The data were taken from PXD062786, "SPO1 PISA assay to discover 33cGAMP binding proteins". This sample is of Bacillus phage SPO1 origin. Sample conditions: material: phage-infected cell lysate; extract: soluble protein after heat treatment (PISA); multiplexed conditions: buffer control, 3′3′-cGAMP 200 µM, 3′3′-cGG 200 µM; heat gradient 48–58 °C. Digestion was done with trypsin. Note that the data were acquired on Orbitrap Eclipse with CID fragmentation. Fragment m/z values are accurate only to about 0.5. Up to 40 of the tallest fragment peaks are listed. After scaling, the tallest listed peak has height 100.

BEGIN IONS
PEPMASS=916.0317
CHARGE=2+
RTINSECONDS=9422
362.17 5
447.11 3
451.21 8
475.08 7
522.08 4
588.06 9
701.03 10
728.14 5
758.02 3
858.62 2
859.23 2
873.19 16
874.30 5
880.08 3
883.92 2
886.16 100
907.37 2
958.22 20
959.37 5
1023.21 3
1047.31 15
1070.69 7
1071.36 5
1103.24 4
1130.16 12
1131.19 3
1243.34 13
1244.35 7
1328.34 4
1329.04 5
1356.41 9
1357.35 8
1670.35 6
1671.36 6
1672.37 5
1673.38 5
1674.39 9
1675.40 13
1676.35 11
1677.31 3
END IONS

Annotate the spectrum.
m/z 728.14: y6
m/z 958.22: y8 +TE
m/z 1130.16: y10 +GD
m/z 1243.34: y11 +L
m/z 1356.41: y12 +I
m/z 475.08: b2 +[+304.2071]-GI
m/z 588.06: b3 +I
m/z 701.03: b4 +L
m/z 873.19: b6 +GD
m/z 1103.24: b8 +TE
m/z 447.11: a2
m/z 874.30: b6 isotope
m/z 959.37: y8 isotope
m/z 1131.19: y10 isotope
m/z 1244.35: y11 isotope
m/z 1357.35: y12 isotope

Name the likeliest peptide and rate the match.
[+304.2071]-GIILGDTEVNQVLR
Estimated probability: 0.99
Alternative assignments: none